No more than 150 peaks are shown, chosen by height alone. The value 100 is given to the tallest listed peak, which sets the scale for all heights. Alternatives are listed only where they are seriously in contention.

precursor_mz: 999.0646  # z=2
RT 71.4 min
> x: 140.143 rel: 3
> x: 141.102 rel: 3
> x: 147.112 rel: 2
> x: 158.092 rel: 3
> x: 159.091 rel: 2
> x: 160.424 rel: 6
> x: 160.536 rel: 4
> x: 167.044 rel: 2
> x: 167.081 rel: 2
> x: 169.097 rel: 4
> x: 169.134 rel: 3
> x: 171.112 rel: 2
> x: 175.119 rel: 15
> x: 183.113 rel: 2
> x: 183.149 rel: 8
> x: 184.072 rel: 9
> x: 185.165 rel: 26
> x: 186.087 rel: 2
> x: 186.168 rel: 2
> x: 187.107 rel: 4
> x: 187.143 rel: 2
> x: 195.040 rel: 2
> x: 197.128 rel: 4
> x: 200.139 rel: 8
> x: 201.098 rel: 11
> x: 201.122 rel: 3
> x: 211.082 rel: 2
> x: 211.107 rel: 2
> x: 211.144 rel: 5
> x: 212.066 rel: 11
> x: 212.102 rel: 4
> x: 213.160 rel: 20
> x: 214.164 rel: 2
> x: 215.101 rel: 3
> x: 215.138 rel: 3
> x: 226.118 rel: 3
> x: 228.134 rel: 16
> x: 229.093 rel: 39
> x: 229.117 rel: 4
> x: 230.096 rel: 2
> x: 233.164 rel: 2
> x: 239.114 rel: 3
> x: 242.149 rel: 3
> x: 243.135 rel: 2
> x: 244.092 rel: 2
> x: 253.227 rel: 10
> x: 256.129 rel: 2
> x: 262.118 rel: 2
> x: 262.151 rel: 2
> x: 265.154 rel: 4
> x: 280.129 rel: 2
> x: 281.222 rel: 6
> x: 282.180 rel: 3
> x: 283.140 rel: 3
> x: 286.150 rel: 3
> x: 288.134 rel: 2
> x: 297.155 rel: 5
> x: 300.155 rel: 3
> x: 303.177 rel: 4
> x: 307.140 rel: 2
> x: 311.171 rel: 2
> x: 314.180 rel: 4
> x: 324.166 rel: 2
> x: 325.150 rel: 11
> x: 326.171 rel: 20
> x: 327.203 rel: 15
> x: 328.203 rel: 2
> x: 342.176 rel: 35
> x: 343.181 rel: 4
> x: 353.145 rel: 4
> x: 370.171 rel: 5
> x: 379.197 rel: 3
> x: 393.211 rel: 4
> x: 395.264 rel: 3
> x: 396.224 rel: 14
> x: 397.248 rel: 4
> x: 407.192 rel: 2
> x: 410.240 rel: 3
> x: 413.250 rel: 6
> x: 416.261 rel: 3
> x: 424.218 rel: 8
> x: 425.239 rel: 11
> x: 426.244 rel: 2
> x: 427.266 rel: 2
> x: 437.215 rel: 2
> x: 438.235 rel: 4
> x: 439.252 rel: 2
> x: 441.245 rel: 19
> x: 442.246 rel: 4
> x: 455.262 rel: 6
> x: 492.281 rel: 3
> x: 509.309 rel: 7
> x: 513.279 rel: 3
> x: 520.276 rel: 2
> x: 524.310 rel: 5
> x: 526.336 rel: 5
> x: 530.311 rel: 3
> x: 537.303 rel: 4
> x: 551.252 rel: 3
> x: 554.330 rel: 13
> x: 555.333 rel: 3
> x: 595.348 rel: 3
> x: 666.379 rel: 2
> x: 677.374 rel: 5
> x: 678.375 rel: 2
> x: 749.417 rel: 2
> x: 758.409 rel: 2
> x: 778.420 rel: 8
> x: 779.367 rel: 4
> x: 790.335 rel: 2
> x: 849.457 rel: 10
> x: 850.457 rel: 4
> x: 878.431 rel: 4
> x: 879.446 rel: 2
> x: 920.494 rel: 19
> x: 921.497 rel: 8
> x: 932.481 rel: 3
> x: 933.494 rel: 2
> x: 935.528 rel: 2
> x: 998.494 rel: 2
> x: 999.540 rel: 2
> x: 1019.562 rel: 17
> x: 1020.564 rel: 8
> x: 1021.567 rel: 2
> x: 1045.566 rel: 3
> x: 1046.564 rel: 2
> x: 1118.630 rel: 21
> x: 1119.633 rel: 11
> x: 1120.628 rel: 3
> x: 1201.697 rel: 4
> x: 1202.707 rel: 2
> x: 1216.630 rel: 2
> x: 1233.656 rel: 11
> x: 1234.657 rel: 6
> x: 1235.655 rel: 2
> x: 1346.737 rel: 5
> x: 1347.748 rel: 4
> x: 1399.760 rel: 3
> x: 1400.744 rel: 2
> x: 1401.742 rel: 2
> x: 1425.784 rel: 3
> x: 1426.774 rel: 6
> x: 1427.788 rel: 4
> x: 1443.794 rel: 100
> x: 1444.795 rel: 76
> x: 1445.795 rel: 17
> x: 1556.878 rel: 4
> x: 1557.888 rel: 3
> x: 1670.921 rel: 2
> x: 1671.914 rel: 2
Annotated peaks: 175.119 y1 +R, 303.177 y2 +Q, 416.261 y3 +L, 677.374 y5 +FN, 778.420 y6 +T, 849.457 y7 +A, 920.494 y8 +A, 1019.562 y9 +V, 1118.630 y10 +V, 1233.656 y11 +D, 1346.737 y12 +L, 1443.794 y13 +P, 1556.878 y14 +L, 1670.921 y15 +N, 213.160 b2 +VI, 327.203 b3 +N, 441.245 b4 +N, 554.330 b5 +L, 158.092 y1-NH3, 286.150 y2-NH3, 513.279 y4-NH3, 1216.630 y11-NH3, 1425.784 y13-H2O, 1426.774 y13-NH3, 424.218 b4-NH3, 537.303 b5-NH3, 1201.697 b12-H2O, 185.165 a2, 413.250 a4, 526.336 a5, 171.112 VA internal, 183.149 LP-CO internal, 187.107 DV-CO internal, 200.139 IN-CO internal, 201.098 NN-CO internal, 201.122 LD-CO internal, 211.144 LP internal, 215.101 DV internal, 228.134 IN internal, 229.093 NN internal, 229.117 LD internal, 242.149 LQ internal, 262.118 FN internal, 326.171 PLD internal, 342.176 INN internal, 425.239 PLDV internal, 439.252 LPLD internal, 455.262 INNL internal, 524.310 PLDVV internal, 595.348 PLDVVA internal, 186.168 a2 isotope, 214.164 b2 isotope, 230.096 NN internal isotope, 328.203 b3 isotope, 343.181 INN internal isotope, 426.244 PLDV internal isotope, 442.246 b4 isotope, 555.333 b5 isotope, 678.375 y5 isotope, 850.457 y7 isotope, 921.497 y8 isotope, 1020.564 y9 isotope, 1021.567 y9 2nd isotope, 1119.633 y10 isotope, 1120.628 y10 2nd isotope, 1202.707 b12-H2O isotope, 1234.657 y11 isotope, 1235.655 y11 2nd isotope, 1347.748 y12 isotope, 1427.788 y13-NH3 isotope, 1444.795 y13 isotope, 1445.795 y13 2nd isotope, 1557.888 y14 isotope, 1671.914 y15 isotope
Best hit: VINNLPLDVVAATFNLQR (prob. 99%)
Explained intensity: 74%; Bonds covered: 15 of 17; Neutral mass: 1996.115 Da; Termini: one end was not made by the enzyme; Residues the ladder does not order: V1-I2, F14-N15

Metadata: Enzyme: trypsin. Fragmentation type: HCD.